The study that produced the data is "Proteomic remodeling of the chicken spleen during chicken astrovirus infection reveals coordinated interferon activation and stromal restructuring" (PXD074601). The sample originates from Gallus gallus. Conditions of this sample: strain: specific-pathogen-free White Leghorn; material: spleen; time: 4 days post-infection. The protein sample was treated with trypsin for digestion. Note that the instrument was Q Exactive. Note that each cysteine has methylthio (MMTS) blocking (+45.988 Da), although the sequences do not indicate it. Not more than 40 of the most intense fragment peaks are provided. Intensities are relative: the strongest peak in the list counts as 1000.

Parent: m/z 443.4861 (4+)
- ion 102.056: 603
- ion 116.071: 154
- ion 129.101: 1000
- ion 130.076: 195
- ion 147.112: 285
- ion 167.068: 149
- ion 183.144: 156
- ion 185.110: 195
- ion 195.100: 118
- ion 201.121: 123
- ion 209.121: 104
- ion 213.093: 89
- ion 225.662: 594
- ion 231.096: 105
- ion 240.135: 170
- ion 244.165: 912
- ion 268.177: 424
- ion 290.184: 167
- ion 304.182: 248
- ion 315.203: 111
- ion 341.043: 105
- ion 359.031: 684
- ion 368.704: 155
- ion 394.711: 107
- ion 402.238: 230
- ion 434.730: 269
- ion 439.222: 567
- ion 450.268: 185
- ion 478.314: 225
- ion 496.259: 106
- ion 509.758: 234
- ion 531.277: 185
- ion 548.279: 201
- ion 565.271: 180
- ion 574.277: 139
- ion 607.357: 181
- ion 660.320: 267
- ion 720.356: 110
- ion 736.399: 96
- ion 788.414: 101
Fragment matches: 102.056: immonium E; 129.101: y1-H2O; 147.112: y1; 231.096: internal ET; 244.165: y2; 268.177: b2-NH3; 304.182: b5-NH3^2; 315.203: y3; 368.704: b6-NH3^2; 394.711: y7^2; 402.238: y4; 478.314: b4-NH3; 509.758: y9^2; 531.277: y5; 548.279: y14^3; 565.271: y10-H2O^2; 574.277: y10^2; 607.357: b5-NH3; 660.320: y6; 720.356: b12-NH3^2; 736.399: b6-NH3; 788.414: y7
Peptide call: KRPLEETEKEESAPK, 99%
Theoretical neutral mass: 1769.9159 Da; Precursor mass error: -0.4 ppm; Share of listed intensity explained: 60%; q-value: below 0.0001; Residues the ladder does not order: R2-E5, T7-E8